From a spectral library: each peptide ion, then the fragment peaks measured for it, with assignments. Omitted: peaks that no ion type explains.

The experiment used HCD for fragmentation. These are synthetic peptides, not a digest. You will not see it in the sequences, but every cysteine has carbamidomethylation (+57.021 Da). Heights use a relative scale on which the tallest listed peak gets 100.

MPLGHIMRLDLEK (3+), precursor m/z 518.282
104.05  9 imm. M
129.10  3 y1-H2O
130.09  1 y1-NH3
147.11  5 y1
201.11  4 a2
229.10  4 b2
276.15  1 y2
342.18  4 b3
389.24  4 y3
442.25  5 y11(3+)
474.60  72 y12(3+)
509.29  2 y8(2+)
512.28  7 prec-H2O(3+)
512.61  16 prec-NH3(3+)
577.82  3 y9(2+)
582.80  5 b10(2+)
606.33  16 y10(2+)
654.36  1 y11-NH3(2+)
662.87  31 y11(2+)
702.40  1 y12-H2O(2+)
702.89  2 y12-NH3(2+)
703.87  10 b12(2+)
711.40  100 y12(2+)
Probability correct: 99%

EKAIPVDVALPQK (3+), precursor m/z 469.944
129.10  6 y1-H2O
147.11  6 y1
183.15  22 int IP-CO
187.11  12 int VD-CO
211.14  43 int IP
215.10  11 int VD
226.12  6 int PQ
261.16  7 b5-H2O(2+)
270.16  15 b5(2+)
310.69  6 b6-H2O(2+)
312.15  24 b3-NH3
328.21  17 y6(2+)
372.22  66 y3
377.21  12 b7(2+)
424.25  28 b4-H2O
426.74  15 b8(2+)
442.27  16 b4
462.26  7 b9(2+)
483.78  14 y9(2+)
485.31  38 y4
521.31  8 b5-H2O
539.32  21 b5
556.34  100 y5
620.38  7 b6-H2O
655.41  30 y6
735.40  11 b7-H2O
753.41  70 b7
770.44  82 y7
852.49  9 b8
923.52  12 b9
Probability correct: 99%

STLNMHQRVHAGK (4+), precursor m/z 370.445
110.07  5 imm. H
129.10  9 y1-H2O
147.11  5 y1
161.09  17 a2
189.09  11 b2
228.13  6 int LN
348.69  5 y12(4+)
365.94  48 prec-H2O(4+)
366.19  41 prec-NH3(4+)
393.20  19 y10(3+)
398.23  9 y7(2+)
430.90  100 y11(3+)
444.89  5 b12(3+)
464.58  26 y12(3+)
466.76  18 y8(2+)
532.28  17 y9(2+)
580.79  4 y10-NH3(2+)
589.30  44 y10(2+)
Probability correct: 99%